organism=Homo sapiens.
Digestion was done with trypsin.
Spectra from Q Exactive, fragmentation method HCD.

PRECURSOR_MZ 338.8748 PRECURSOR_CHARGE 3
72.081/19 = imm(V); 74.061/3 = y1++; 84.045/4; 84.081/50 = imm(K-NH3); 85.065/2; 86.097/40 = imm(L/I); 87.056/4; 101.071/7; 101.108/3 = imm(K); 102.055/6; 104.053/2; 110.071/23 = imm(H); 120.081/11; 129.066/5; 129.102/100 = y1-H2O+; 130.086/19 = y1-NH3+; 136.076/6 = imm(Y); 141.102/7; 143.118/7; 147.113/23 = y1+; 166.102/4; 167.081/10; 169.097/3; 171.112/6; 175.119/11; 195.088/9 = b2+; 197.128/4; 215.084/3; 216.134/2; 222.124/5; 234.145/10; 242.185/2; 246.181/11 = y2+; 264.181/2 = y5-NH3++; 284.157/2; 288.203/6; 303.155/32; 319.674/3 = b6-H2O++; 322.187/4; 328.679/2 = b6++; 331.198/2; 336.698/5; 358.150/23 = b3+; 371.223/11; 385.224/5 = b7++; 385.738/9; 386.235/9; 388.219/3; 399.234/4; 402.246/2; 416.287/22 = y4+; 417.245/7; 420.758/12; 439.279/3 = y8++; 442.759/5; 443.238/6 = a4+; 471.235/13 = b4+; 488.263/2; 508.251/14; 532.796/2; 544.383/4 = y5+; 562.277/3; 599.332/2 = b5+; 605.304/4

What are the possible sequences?
1) HGYIKGIVK	confident, 99%